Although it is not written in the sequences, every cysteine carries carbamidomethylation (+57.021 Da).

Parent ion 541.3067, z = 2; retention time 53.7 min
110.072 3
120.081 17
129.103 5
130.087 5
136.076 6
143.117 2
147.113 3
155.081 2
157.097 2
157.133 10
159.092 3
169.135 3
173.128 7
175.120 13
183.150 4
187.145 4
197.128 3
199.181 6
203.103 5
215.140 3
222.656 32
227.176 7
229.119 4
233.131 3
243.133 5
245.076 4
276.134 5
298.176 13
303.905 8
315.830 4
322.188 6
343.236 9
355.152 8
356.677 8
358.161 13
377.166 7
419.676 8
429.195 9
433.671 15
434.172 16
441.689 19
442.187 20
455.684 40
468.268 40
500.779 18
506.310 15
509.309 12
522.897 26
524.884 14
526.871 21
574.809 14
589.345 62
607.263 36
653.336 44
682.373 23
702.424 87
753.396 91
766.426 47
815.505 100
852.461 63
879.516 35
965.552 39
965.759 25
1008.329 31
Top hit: TTLLM(ox)ALFR
P(correct): 99%
PTMs: oxidation on M5
Molecular formula: C49H84N12O13S
Mass error: -1.2 ppm
Fragment annotation: 175.120 is y1, 322.188 is y2, 506.310 is y4, 653.336 is y5, 766.426 is y6, 879.516 is y7, 203.103 is b2, 589.345 is y5-CH4SO, 298.176 is b3-H2O, 509.309 is prec-CH4SO^2, 120.081 is imm(F)

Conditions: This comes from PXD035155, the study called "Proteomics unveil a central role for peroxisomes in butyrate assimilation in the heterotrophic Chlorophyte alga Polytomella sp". Species of origin: Polytomella sp. SAG 198.80. The sample: strain: SAG 198.80; material: cells; medium: HAP medium with acetate (1 gC/L); time: exponential growth phase. Enzyme used for proteolysis: trypsin. Instrument: Q Exactive HF.